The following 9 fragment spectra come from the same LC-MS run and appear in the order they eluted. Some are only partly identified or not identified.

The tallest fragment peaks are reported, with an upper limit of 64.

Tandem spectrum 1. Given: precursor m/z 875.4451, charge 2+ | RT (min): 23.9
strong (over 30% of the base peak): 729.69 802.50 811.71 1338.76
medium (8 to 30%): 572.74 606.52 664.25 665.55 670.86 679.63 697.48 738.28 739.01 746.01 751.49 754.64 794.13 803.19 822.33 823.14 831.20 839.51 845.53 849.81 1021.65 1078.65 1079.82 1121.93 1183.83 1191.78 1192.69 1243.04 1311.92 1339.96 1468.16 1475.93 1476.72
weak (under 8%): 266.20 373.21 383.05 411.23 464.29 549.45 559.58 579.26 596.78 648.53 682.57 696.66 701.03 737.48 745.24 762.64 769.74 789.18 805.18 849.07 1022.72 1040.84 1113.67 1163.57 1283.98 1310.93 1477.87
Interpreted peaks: b4 (549.45) | y4 (559.58) | b5 (648.53) | y11²⁺ (679.63) | y6 (729.69) | b6 (762.64) | b13²⁺ (802.50) | y7-NH3 (811.71) | b8 (1021.65) | b8 iso1 (1022.72) | b9 (1078.65) | y10-H2O (1183.83) | b10 (1191.78) | b10 iso1 (1192.69) | b11 (1338.76) | b12 (1475.93)
Top hit: NYDRVNC[Carbamidomethyl]VGLFHKK - very strong, 99%
Chemical formula: C77H120N24O21S

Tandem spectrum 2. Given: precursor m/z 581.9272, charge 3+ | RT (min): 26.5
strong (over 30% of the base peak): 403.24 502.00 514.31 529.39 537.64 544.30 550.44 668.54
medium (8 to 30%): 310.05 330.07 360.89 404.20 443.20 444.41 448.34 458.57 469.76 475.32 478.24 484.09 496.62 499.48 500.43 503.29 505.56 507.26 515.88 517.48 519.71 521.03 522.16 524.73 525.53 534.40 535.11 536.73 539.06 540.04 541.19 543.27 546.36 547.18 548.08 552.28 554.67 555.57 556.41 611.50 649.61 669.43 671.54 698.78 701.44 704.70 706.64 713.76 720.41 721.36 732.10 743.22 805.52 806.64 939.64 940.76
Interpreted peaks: y6²⁺ (403.24) | b4-NH3 (443.20) | y3 (448.34) | b9²⁺ (539.06) | y5 (668.54) | y5 iso1 (669.43) | y6 (805.52)
Top hit: DTSRC[Carbamidomethyl]VGYHGYC[Carbamidomethyl]IR - strong, 90%
Chemical formula: C72H110N24O23S2

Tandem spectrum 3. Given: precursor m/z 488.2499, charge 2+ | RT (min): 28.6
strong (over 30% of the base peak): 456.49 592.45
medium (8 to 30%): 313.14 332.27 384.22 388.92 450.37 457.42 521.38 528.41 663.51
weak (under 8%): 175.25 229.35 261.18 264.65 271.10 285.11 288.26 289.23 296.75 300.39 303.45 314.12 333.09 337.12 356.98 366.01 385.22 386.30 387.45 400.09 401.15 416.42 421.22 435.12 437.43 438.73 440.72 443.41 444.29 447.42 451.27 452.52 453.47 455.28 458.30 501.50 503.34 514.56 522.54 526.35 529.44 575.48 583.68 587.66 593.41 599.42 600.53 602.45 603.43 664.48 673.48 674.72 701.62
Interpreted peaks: none made
Top hit: unidentified

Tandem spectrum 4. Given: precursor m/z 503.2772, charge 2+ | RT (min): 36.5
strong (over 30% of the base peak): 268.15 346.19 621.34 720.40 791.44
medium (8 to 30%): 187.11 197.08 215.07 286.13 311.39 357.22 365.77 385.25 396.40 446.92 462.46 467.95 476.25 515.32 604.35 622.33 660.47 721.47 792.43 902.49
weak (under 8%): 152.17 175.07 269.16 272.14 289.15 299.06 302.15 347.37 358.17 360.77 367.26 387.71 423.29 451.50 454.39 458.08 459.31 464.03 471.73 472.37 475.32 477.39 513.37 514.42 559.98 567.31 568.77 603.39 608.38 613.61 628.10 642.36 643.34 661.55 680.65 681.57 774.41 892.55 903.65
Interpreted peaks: y1 (175.07) | a2 (187.11) | b2-H2O (197.08) | b2 (215.07) | b3-H2O (268.15) | y2-NH3 (272.14) | b3 (286.13) | y2 (289.15) | y5²⁺ (311.39) | y3 (346.19) | a4 (357.22) | y6²⁺ (360.77) | b4-H2O (367.26) | b4 (385.25) | y7²⁺ (396.40) | y8²⁺ (446.92) | y4-NH3 (476.25) | y4-NH3 iso1 (477.39) | b5 (513.37) | y5-NH3 (604.35) | y5 (621.34) | y5 iso1 (622.33) | b6-H2O (642.36) | b6-NH3 (643.34) | b6 (660.47) | b6 iso1 (661.55) | y6 (720.40) | y6 iso1 (721.47) | y7-NH3 (774.41) | y7 (791.44) | y7 iso1 (792.43) | y8 (892.55)
Top hit: LTAVQFGNR - very strong, 99%
Chemical formula: C44H72N14O13

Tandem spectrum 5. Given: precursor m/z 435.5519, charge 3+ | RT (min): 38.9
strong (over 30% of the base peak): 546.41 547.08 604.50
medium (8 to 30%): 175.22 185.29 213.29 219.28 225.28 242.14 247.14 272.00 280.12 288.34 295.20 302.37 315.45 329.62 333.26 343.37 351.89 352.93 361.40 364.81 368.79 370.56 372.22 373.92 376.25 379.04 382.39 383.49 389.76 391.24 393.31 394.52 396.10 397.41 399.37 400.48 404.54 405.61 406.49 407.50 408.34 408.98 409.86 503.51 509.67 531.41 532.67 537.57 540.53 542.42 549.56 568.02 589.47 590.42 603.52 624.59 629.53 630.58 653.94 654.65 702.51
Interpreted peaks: y1 (175.22) | b5²⁺ (272.00) | y2 (288.34) | b6²⁺ (351.89) | y5²⁺ (382.39) | b5 (542.42) | y4 (603.52) | b6 (702.51)
Top hit: KLDGQC[Carbamidomethyl]WEIR - strong, 85%
Chemical formula: C56H89N17O17S

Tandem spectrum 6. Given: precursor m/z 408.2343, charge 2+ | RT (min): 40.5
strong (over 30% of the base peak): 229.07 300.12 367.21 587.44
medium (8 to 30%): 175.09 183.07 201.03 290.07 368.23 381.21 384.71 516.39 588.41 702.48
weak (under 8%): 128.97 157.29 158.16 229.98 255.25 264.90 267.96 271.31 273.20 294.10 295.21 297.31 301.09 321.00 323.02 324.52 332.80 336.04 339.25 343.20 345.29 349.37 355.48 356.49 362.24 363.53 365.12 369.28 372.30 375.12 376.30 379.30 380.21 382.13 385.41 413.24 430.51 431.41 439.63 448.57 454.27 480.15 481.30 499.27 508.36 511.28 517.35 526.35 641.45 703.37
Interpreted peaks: none made
Top hit: no peptide assigned

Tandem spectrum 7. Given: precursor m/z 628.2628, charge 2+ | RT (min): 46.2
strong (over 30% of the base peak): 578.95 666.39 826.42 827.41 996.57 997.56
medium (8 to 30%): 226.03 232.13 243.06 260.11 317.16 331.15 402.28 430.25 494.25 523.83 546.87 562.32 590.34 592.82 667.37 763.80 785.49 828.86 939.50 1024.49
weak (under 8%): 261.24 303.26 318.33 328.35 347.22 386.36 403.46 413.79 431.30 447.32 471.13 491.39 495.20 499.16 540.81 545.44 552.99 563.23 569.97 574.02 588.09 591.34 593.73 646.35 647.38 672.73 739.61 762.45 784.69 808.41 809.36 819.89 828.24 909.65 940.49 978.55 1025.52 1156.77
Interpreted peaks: y2 or a2 (232.13) | b2 (260.11) | b3 (317.16) | y3 (347.22) | a4 (402.28) | y7²⁺ (413.79) | b4 (430.25) | b4 iso1 (431.30) | y4 (494.25) | y4 iso1 (495.20) | a5 (562.32) | y10²⁺ (578.95) | b5 (590.34) | b6 (647.38) | y6 (666.39) | y6 iso1 (667.37) | b7 (762.45) | y7-H2O (808.41) | y7-NH3 (809.36) | y7 (826.42) | y7 iso1 (827.41) | y8 (939.50) | y8 iso1 (940.49) | y9-H2O (978.55) | y9 (996.57) | y9 iso1 (997.56) | b9 (1024.49) | b9 iso1 (1025.52)
Top hit: VC[Carbamidomethyl]GLC[Carbamidomethyl]GDFDGR - very strong, 99%
Chemical formula: C50H78N16O18S2

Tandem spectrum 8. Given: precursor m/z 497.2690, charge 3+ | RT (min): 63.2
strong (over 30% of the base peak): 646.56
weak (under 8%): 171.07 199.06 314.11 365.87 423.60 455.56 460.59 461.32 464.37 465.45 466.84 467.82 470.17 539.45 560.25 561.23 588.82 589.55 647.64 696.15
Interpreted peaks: a2 (171.07) | b2 (199.06) | y9²⁺ (539.45) | y10²⁺ (588.82) | y11²⁺ (646.56) | y12²⁺ (696.15)
Top hit: VVDVDKLC[Carbamidomethyl]LDVSK - strong, 90%
Chemical formula: C64H112N16O22S

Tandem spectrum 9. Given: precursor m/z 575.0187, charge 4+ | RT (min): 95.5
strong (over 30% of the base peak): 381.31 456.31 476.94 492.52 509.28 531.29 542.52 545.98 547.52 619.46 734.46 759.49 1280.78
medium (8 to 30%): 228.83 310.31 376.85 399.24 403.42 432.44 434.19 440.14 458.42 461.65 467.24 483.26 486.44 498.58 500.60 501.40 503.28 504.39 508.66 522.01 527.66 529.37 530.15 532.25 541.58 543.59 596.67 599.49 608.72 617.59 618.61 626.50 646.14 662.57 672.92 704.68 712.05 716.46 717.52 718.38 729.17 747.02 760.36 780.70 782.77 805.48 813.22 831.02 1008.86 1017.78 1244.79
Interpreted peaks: y4²⁺ (228.83) | y5²⁺ (310.31) | y7²⁺ (403.42) | y4 (456.31) | y9²⁺ (509.28) | b5 (530.15) | y5 (619.46) | y6 (734.46) | b13²⁺ (747.02) | y13²⁺ (759.49) | y7 (805.48) | b15-H2O²⁺ (831.02)
Top hit: IATDESYSSYYPDADYPLVK - strong, 90%
Chemical formula: C105H149N21O37

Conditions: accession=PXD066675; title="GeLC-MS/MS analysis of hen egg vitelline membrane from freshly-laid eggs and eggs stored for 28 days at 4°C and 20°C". Sample species: Gallus gallus. Conditions of this sample: strain: Lohmann Tradition laying hens; material: egg vitelline membrane; time: 28 days storage; treatment: storage at 4 °C. Protein cleavage by trypsin. Tandem mass spectra were obtained on LTQ Orbitrap Velos. The fragment scans are low resolution (about ±0.5 m/z).